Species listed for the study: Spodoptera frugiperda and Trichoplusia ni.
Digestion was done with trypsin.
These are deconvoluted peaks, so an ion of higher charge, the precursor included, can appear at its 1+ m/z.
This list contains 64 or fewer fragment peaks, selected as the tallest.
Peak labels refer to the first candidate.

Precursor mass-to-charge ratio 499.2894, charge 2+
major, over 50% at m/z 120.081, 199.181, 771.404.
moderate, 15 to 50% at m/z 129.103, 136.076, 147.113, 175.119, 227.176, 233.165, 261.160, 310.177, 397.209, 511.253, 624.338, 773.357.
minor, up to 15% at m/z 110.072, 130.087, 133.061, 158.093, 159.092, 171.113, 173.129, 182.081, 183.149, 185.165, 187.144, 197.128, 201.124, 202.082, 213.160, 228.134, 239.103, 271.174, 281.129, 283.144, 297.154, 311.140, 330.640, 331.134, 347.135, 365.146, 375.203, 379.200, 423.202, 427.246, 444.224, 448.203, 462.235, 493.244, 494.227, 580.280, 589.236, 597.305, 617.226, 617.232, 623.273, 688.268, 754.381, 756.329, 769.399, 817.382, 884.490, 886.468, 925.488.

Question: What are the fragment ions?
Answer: y1 = 147.113, y2 = 310.177, y3 = 397.209, y4 = 511.253, y5 = 624.338, y6 = 771.404, y7 = 884.490, b2 = 227.176, y1-H2O = 129.103, y1-NH3 = 130.087, y3-H2O = 379.200, y4-H2O = 493.244, y4-NH3 = 494.227, y6-NH3 = 754.381, a2 = 199.181, int NS = 202.082, int LN = 228.134, int IF-CO = 233.165, int IF = 261.160, int NSY-H2O = 347.135, int NSY = 365.146, int FLN = 375.203, int FLNS = 462.235, Imm-F = 120.081, Imm-Y = 136.076

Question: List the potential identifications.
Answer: IIFLNSYK [confident]

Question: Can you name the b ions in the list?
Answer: b2.